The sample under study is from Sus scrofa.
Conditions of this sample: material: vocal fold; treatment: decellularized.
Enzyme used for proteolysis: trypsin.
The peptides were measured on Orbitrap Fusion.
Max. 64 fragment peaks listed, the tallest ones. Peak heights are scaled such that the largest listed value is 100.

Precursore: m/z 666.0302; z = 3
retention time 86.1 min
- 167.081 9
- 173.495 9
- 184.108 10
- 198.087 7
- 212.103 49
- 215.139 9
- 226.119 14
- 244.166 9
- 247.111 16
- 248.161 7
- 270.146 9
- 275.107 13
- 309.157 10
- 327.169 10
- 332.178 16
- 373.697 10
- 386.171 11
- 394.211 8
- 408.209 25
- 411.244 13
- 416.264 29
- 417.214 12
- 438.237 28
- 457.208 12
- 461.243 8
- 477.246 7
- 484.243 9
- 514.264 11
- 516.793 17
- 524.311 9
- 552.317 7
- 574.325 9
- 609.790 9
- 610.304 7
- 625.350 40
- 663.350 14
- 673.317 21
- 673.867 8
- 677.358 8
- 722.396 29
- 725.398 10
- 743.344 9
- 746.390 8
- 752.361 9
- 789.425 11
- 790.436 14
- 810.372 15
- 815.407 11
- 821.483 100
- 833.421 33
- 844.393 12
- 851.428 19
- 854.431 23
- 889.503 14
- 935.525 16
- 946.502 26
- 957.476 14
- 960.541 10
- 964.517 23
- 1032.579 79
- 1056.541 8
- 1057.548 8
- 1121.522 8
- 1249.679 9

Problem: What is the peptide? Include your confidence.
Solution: TPAPAPQTSLPNPVTYLTK, 0.99

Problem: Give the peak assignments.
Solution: 821.48 -> y7, 1032.58 -> y9, 212.10 -> internal-PN, 833.42 -> b9-H2O, 722.40 -> y13-H2O^2, 438.24 -> b5, 946.50 -> b10-H2O, 964.52 -> b10, 851.43 -> b9, 516.79 -> y9^2, 935.53 -> y8, 226.12 -> internal-PQ, 663.35 -> b7, 411.24 -> y7^2, 309.16 -> internal-PNP, 184.11 -> internal-PN-CO, 327.17 -> internal-PQT, 270.15 -> b3, 574.33 -> internal-PVTYL, 524.31 -> y4, 215.14 -> internal-LT, 746.39 -> b8-H2O, 394.21 -> internal-PAPQ, 461.24 -> internal-PVTY, 248.16 -> y2

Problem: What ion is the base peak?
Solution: The ion observed at m/z 821.483 is y7. It represents the last 7 residues (PVTYLTK), charge 1+.

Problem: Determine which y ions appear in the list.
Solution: y2, y4, y7, y8 and y9.

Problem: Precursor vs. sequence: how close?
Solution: The theoretical value, m/z 666.0298, yields a relative error of +0.5 ppm.

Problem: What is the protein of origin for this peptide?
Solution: NADH dehydrogenase [ubiquinone] 1 beta subcomplex subunit 10 (A0A8D0R7A9), residues 140 to 158; the same sequence is also encoded elsewhere (other genes: 2).